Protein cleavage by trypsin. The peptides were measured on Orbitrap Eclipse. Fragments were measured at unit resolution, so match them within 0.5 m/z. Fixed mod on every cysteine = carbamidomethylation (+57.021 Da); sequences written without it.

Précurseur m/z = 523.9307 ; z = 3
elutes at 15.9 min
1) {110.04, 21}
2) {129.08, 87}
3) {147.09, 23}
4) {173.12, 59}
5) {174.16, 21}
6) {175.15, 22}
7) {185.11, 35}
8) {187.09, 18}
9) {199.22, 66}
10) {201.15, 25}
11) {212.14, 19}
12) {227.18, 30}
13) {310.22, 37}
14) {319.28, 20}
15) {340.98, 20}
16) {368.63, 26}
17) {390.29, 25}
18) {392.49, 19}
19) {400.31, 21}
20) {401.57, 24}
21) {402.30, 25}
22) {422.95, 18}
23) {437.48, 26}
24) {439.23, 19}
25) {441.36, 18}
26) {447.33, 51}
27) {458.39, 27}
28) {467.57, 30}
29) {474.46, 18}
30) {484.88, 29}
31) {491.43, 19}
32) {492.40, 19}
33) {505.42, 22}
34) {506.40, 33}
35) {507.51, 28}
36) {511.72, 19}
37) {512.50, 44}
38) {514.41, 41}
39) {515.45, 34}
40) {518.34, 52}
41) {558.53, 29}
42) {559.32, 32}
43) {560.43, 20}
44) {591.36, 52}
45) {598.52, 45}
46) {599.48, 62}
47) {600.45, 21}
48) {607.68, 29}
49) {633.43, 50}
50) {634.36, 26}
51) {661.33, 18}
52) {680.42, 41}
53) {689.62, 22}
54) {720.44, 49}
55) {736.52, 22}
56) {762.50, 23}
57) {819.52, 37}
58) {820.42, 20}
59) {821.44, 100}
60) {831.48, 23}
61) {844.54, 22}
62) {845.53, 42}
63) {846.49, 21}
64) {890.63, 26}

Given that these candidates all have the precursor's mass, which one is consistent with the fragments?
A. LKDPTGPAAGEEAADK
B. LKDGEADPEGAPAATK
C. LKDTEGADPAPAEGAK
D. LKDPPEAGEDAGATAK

Candidate D, LKDPPEAGEDAGATAK.

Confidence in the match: 0.99
Marked peaks: 129.08 y1-H2O | 147.09 y1 | 201.15 y2-NH3 | 319.28 y3 | 340.98 b6^2 | 390.29 y4 | 447.33 y5 | 518.34 y6 | 607.68 y13^2 | 633.43 y7 | 634.36 y7 13C | 680.42 b6 | 762.50 y8 | 819.52 y9 | 820.42 y9 13C | 890.63 y10